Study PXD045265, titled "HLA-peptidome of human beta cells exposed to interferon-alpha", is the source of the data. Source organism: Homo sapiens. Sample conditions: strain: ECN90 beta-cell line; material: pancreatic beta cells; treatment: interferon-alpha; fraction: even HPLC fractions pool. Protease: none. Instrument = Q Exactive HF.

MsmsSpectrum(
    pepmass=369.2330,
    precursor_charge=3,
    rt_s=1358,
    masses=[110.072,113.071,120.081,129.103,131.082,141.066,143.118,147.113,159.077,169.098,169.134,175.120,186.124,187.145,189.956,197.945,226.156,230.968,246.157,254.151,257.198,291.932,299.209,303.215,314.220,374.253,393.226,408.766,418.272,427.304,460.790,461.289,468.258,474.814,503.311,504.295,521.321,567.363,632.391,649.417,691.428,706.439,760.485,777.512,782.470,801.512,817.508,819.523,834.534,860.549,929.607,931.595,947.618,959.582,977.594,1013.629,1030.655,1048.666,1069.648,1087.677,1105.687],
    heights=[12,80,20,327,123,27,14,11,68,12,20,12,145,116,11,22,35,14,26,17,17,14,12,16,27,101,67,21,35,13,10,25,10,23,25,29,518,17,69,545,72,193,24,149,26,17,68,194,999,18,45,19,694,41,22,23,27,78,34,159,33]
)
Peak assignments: 147.11 (y1), 303.22 (y2), 374.25 (y3), 521.32 (y4), 649.42 (y5), 777.51 (y6), 834.53 (y7), 947.62 (y8), 1048.67 (y9), 159.08 (b2), 959.58 (b9), 129.10 (y1-H2O), 503.31 (y4-H2O), 504.30 (y4-NH3), 632.39 (y5-NH3), 760.49 (y6-NH3), 817.51 (y7-NH3), 1030.66 (y9-H2O), 141.07 (b2-H2O), 254.15 (b3-H2O), 567.36 (b6-H2O), 131.08 (a2), 1105.69 (p), 186.12 (internal GK), 257.20 (internal KK), 299.21 (internal IGK), 314.22 (internal GKK), 427.30 (internal IGKK), 461.29 (internal GKKF), 120.08 (imm(F))
Top hit: GTIGKKFARK
Confidence: 99%
Modifications: none
Chemical formula: C50H88N16O12
Precursor mass error: +0.4 ppm
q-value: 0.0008
Protein: M-phase phosphoprotein 6 (MPHOSPH6, Q99547)
Protein's organism: Homo sapiens
Neutral mass: 1104.677 Da
Residues the ladder does not order: none